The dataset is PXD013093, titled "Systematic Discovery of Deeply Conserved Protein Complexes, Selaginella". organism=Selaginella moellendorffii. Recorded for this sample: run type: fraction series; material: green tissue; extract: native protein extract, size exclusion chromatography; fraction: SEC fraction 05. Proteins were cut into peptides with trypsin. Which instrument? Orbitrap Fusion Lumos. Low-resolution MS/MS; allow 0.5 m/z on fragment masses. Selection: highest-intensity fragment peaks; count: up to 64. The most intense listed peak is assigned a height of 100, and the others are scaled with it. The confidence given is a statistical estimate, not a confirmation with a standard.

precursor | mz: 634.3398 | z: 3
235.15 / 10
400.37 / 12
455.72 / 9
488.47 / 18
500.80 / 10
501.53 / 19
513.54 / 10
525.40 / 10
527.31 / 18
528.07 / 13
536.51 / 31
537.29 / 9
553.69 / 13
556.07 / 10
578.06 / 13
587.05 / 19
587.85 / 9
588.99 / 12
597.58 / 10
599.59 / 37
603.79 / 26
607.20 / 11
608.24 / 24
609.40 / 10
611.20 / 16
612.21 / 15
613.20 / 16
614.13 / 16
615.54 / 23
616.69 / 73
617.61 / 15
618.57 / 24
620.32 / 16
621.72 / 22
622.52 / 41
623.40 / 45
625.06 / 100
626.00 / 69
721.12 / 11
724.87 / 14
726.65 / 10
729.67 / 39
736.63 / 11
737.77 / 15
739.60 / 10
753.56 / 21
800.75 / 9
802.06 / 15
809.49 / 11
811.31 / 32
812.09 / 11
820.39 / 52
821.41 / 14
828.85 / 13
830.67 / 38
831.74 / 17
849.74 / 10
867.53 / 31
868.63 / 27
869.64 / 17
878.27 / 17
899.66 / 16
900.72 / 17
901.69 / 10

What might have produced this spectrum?
YVGRPPSAATATGFAAVHK 0.99

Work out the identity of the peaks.
y5 (525.40); y7 (729.67); y8 (830.67); y13 2+ (616.69); y17 2+ (820.39); b10 2+ (500.80); b11 2+ (536.51); b12 2+ (587.05); b13 2+ (615.54); b17 2+ (809.49); b18 2+ (878.27); a2 (235.15); y8 isotope (831.74)

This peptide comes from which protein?
2-oxoglutarate dehydrogenase, mitochondrial (SELMODRAFT_93779, D8RHR0), residues 938 to 956; the same sequence is also encoded elsewhere (other genes: 1).

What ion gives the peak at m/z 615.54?
m/z 615.54 is labelled b13 2+, which refers to the first 13 residues (YVGRPPSAATATG), charge 2+.

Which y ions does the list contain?
y5, y7, y8, y13 and y17.

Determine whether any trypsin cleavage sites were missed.
None present.